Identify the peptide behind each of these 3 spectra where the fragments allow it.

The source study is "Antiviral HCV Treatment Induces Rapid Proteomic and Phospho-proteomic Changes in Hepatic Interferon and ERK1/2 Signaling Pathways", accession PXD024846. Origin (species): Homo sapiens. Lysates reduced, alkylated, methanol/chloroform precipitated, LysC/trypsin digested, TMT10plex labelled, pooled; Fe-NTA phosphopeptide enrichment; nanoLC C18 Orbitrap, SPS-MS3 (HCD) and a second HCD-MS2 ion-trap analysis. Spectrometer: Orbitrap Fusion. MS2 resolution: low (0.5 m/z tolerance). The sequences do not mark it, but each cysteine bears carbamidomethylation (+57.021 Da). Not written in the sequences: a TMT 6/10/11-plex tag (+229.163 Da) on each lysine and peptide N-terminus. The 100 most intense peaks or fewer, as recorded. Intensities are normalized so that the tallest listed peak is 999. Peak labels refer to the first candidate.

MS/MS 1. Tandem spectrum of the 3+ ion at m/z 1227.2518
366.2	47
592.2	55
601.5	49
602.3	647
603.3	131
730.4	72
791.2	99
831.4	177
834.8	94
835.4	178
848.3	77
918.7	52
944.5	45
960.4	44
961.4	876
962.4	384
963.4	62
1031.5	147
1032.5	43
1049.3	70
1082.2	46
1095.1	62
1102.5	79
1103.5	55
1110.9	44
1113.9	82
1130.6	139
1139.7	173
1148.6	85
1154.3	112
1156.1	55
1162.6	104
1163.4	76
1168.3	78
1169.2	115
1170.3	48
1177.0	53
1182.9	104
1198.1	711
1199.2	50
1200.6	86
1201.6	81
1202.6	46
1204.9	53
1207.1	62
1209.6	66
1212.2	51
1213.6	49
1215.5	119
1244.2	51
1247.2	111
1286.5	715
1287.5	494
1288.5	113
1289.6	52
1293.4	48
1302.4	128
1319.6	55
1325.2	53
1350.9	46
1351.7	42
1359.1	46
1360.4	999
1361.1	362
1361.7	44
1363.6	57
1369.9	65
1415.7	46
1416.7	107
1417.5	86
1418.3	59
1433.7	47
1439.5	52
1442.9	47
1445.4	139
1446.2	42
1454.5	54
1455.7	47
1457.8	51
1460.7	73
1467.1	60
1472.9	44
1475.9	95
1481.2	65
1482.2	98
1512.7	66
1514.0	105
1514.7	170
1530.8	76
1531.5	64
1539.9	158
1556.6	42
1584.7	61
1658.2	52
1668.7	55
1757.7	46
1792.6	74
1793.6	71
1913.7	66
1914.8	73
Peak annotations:
602.3: y3
730.4: y4
831.4: y5
944.5: y6
1031.5: y7
1102.5: y8
835.4: y14^2
1113.9: y19^2
1247.2: y22^2
1360.4: y24^2
1416.7: y25^2
1445.4: y26^2
592.2: b3
791.2: b6
848.3: b7
961.4: b8
1286.5: b11
1757.7: b16
1325.2: b25^2
1475.9: b28^2
1539.9: b29^2
1457.8: y12-17
1148.6: y21-98^2
1319.6: b26-98^2
603.3: y3+i
962.4: b8+i
1032.5: y7+i
1287.5: b11+i
Top hit: SCDGAAGLPEVPAESSSS[Phospho]PPGSEVASLTQPEK, 0.70; alternatively SCDGAAGLPEVPAESSS[Phospho]SPPGSEVASLTQPEK, 0.15; alternatively SCDGAAGLPEVPAESS[Phospho]SSPPGSEVASLTQPEK, 0.05; alternatively SCDGAAGLPEVPAES[Phospho]SSSPPGSEVASLTQPEK, 0.05
The fragments leave the site open.

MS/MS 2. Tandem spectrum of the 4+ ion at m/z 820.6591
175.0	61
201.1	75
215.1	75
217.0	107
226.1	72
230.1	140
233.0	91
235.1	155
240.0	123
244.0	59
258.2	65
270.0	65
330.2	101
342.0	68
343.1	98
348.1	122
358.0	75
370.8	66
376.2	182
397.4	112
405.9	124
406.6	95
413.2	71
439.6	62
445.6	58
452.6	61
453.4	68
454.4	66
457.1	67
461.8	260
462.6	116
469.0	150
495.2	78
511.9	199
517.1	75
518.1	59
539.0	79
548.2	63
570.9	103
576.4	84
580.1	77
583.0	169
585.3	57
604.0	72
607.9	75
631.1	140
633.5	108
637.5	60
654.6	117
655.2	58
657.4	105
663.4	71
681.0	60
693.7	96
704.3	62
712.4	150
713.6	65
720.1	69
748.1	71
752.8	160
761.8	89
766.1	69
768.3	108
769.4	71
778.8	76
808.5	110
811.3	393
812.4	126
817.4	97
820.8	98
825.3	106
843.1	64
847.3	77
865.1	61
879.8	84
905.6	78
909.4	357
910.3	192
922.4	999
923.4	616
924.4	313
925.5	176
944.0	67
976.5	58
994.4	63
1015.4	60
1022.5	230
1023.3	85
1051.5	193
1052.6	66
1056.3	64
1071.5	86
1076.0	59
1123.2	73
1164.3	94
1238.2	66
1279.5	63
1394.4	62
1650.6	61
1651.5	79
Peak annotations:
175.0: y1
201.1: y3^2
768.3: y6
825.3: y7
413.2: y7^2
922.4: y8
461.8: y8^2
1051.5: y9
1279.5: y11
761.8: y13^2
1650.6: y14
457.1: b2
909.4: b6
1022.5: b7
511.9: b7^2
879.8: b13^2
944.0: b14^2
811.3: b6-98
1071.5: b8-98
994.4: a7
752.8: y13-17^2 or y13-18^2
812.4: b6-98+i
910.3: b6+i
923.4: y8+i
1052.6: y9+i
Top hit: VQS[Phospho]GLDLFSM[Oxidation]LLEQNDLEPGHTELLR, 0.99
Backbone bonds with an ion: 13 of 25 | Order not fixed by the main ion series: V1-Q2, S3-D6, F8-L12, D16-L17, H21-E23

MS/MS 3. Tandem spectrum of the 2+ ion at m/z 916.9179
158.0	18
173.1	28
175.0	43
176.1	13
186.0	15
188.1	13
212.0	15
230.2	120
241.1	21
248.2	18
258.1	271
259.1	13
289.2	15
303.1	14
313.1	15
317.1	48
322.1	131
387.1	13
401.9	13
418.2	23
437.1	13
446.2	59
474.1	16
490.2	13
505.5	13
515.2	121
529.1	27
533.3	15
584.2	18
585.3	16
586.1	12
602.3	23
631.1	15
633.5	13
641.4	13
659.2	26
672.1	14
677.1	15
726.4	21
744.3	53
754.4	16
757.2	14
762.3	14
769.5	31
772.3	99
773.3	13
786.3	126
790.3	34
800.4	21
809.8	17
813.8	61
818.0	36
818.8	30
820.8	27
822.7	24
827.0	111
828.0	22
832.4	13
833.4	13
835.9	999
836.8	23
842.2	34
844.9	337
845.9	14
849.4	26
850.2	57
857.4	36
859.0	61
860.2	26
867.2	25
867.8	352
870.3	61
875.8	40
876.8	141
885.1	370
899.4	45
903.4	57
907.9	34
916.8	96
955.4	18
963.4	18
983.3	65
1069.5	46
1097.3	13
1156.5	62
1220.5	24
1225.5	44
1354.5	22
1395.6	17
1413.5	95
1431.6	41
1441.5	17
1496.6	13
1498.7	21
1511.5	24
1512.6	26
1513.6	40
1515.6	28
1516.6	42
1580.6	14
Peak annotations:
175.0: y1
322.1: y2
437.1: y3
850.2: y7
1220.5: y11
1516.6: y13
317.1: b1
446.2: b2
870.3: b6
983.3: b7
1511.5: b12
1498.7: y13-18
515.2: b3-98
602.3: b4-98
659.2: b5-98
772.3: b6-98
1413.5: b12-98
418.2: a2
842.2: a6
867.8: p-98^2
907.9: p-18^2
773.3: b6-98+i
1512.6: b12+i
Top hit: SES[Phospho]SGILPNTTDM[Oxidation]R, 0.70; alternatively SESS[Phospho]GILPNTTDM[Oxidation]R, 0.30
The fragments leave the site open.